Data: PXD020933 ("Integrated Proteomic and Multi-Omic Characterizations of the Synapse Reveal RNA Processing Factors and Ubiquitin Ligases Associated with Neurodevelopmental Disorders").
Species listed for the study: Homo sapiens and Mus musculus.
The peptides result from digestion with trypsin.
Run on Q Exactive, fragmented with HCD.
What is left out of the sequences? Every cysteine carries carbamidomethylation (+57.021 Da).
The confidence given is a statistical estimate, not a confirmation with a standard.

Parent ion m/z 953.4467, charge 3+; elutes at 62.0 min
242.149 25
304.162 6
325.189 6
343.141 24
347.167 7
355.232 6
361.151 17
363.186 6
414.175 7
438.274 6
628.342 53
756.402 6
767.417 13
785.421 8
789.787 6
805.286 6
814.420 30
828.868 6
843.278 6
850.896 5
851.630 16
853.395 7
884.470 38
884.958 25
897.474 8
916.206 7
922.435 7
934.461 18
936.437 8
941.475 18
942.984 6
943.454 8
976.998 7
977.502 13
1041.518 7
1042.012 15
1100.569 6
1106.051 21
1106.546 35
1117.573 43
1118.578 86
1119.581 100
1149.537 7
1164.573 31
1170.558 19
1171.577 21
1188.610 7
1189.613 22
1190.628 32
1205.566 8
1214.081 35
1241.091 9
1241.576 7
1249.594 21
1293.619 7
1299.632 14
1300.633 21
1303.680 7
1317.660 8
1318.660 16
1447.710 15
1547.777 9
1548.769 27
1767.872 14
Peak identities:
242.149,ALG internal
343.141,b3-H2O
347.167,y3
361.151,b3
414.175,b4-H2O
628.342,y6
814.420,y7
941.475,y17^2+
976.998,y18^2+
977.502,y18^2+ M+1
1041.518,y19^2+
1042.012,y19^2+ M+1
1106.051,y20^2+
1106.546,y20^2+ M+1
1170.558,y21^2+
1171.577,y10
1205.566,y22-NH3^2+
1214.081,y22^2+
1241.091,y23-NH3^2+
1249.594,y23^2+
1299.632,y11
1300.633,y11 M+1
Rank 1: SSWASEEEANPAATKQEEVWPALGDR - 99%
Modifications: none
Elemental formula: C123H184N34O45
Error: +1.0 ppm
Matched intensity: 39%
Bonds covered: 12 of 25
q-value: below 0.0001
Observed mass: 2857.318 Da
Residues whose order the peaks leave open: S1-W3, N10-K15, E17-V19, P21-L23, G24-R26